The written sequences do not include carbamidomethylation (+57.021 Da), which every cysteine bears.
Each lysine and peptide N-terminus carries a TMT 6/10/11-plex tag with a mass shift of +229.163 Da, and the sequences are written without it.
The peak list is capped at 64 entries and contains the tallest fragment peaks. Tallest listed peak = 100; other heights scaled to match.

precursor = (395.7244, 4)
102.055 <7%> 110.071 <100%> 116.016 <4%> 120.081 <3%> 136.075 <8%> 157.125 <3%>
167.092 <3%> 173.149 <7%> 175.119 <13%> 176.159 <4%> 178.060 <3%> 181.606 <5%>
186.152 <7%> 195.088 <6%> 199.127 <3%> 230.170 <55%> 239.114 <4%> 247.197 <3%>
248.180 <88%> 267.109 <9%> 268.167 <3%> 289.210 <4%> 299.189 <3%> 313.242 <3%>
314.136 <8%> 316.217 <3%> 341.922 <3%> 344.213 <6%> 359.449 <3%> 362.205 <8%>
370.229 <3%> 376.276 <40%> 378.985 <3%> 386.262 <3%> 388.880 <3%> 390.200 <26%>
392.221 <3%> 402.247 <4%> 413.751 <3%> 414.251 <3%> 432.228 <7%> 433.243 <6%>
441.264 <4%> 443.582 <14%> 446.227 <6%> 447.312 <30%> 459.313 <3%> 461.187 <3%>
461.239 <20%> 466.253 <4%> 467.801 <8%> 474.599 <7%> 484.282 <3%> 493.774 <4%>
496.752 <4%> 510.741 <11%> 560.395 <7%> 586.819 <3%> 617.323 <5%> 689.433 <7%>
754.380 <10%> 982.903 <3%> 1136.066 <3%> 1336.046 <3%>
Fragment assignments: 376.276 is y1 +K | 447.312 is y2 +A | 560.395 is y3 +I | 689.433 is y4 +E | 413.751 is y5^2 +H | 390.200 is b1 +C | 461.239 is b2 +A | 617.323 is b4 +VG | 754.380 is b5 +H | 446.227 is b6^2 +H | 510.741 is b7^2 +E | 362.205 is a1 | 433.243 is a2 | 167.092 is internal GH-CO | 195.088 is internal GH | 239.114 is internal HE-CO | 267.109 is internal HE | 461.187 is internal GHHE | 102.055 is Imm-E | 110.071 is Imm-H | 230.170 is tag ion | 414.251 is y5^2 isotope
Hits: {"CAVGHHEIAK": "99%"}
Mods: only the fixed ones
Error: -1.3 ppm
Backbone bonds with an ion: 8 of 9
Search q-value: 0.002
Measured neutral mass: 1578.868 Da
Order not fixed by the main ion series: V3-G4

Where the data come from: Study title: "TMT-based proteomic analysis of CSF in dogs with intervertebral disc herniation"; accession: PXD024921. The sample was prepared from Canis lupus familiaris. Recorded for this sample: material: cerebrospinal fluid; multiplexed groups: intervertebral disc herniation and healthy control, with pooled internal standard. Protease: trypsin. The mass spectrometer was Q Exactive Plus.